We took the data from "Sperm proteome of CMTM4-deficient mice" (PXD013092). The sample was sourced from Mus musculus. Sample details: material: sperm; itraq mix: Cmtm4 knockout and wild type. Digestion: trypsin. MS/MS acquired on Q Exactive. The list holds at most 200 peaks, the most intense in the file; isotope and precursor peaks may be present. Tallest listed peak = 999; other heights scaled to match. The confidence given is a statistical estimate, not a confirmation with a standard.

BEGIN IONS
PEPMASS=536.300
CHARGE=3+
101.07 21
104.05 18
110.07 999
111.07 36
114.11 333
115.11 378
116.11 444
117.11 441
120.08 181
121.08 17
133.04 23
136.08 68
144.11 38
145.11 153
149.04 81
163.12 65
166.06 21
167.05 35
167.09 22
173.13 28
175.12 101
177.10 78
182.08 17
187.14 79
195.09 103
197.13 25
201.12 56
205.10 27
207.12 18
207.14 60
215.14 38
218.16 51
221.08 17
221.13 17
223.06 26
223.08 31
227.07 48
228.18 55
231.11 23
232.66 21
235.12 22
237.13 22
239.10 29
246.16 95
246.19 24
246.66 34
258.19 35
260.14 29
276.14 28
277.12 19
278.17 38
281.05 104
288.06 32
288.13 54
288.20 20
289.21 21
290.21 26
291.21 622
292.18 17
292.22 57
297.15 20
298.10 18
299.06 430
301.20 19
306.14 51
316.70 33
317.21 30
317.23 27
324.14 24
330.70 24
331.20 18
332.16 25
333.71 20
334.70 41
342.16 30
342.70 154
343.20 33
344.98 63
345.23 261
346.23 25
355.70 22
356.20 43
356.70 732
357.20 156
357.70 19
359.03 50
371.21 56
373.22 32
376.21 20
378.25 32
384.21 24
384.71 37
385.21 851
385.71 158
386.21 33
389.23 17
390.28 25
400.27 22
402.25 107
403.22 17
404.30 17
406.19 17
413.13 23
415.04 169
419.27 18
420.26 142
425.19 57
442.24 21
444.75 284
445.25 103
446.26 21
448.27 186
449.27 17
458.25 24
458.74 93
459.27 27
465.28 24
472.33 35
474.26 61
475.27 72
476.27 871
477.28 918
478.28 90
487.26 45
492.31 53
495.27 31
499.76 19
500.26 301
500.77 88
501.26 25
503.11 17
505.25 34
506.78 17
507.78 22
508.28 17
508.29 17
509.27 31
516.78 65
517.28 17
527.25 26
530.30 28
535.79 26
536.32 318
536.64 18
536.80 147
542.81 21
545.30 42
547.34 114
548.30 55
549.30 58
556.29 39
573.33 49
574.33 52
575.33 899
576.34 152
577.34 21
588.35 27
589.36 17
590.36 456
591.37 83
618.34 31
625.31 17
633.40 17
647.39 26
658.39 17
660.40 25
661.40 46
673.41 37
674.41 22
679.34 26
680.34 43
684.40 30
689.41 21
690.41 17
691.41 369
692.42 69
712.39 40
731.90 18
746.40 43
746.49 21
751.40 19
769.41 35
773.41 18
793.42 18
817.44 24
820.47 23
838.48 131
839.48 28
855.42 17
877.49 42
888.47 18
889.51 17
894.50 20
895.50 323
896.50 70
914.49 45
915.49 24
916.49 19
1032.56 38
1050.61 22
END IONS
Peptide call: (+144.10)-TVMVHGFTLGEK(+144.10)
ID confidence: high, 99%
Mods: an iTRAQ 4-plex tag on the N-terminus and an iTRAQ 4-plex tag on K12
Molecular formula: C67[13C]6H119N17[15N]2O19S
Explained intensity: 71%
Bond coverage: 11 of 11
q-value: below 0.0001
Protein: Isoleucine--tRNA ligase, mitochondrial (Iars2, Q8BIJ6)
Protein positions: 650-661
Fragment assignments: 104.05: M immonium, 110.07: H immonium, 111.07: H immonium iso1, 114.11: tag reporter, 115.11: tag reporter, 116.11: tag reporter, 117.11: tag reporter, 120.08: F immonium, 121.08: F immonium iso1, 145.11: whole tag, 167.09: int. HG-CO, 177.10: int. GF-CO, 187.14: int. TL-CO, 195.09: int. HG, 197.13: int. TL-H2O, 205.10: int. GF, 215.14: int. TL, 218.16: a1, 231.11: int. VM, 237.13: int. VH, 246.16: b1, 288.13: int. GFT-H2O, 291.21: y1, 292.22: y1 iso1, 306.14: int. GFT, 317.23: a2, 342.16: int. HGF, 345.23: b2, 346.23: b2 iso1, 356.70: b5++, 357.20: b5++ iso1, 357.70: b5++ iso2, 376.21: b6-H2O++, 385.21: b6++, 385.71: b6++ iso1, 386.21: b6++ iso2, 402.25: y2-H2O, 420.26: y2, 425.19: int. MVHG, 448.27: a3, 449.27: a3 iso1, 458.25: b3-H2O, 458.74: b7++, 459.27: y3-H2O, 476.27: b3, 477.28: y3, 478.28: y3 iso1, 500.26: b8-H2O++, 500.77: b8-H2O++ iso1, 501.26: b8-H2O++ iso2, 507.78: y8-H2O++, 508.28: y8-H2O++ iso1, 509.27: b8++, 516.78: y8++, 517.28: y8++ iso1, 530.30: prec-H2O+++, 547.34: a4, 575.33: b4, 576.34: b4 iso1, 577.34: b4 iso2, 590.36: y4, 591.37: y4 iso1, 673.41: y5-H2O, 674.41: y5-H2O iso1, 684.40: a5, 691.41: y5, 692.42: y5 iso1, 712.39: b5, 751.40: b6-H2O, 769.41: b6, 820.47: y6-H2O, 838.48: y6, 839.48: y6 iso1, 877.49: y7-H2O, 895.50: y7, 896.50: y7 iso1, 1032.56: y8